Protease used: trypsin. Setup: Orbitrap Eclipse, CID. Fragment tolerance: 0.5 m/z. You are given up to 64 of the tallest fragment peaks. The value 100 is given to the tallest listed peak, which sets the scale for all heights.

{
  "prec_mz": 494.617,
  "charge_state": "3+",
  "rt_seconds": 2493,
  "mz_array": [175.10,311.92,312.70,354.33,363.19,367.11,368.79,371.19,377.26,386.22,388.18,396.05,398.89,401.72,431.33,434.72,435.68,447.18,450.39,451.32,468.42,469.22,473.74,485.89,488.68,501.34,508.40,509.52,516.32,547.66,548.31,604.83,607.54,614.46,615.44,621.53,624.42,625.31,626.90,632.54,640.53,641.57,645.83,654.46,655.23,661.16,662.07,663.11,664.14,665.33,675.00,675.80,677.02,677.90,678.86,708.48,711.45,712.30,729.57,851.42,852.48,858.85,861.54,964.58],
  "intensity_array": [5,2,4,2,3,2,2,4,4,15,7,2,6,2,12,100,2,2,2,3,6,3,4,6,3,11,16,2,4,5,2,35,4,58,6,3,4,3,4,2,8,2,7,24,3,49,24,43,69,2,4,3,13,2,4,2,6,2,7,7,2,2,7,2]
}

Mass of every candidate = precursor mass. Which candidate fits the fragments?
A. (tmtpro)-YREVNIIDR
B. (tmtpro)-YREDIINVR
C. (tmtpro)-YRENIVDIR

B = (tmtpro)-YREDIINVR. Match counts for b and y ions: 10 for A, 14 for B and 10 for C.

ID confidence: very strong
Matched peaks: 175.10 is y1; 388.18 is y3; 501.34 is y4; 614.46 is y5; 729.57 is y6; 468.42 is b1; 624.42 is b2; 434.72 is b4(2+); 604.83 is b7(2+); 654.46 is b8(2+); 615.44 is y5+i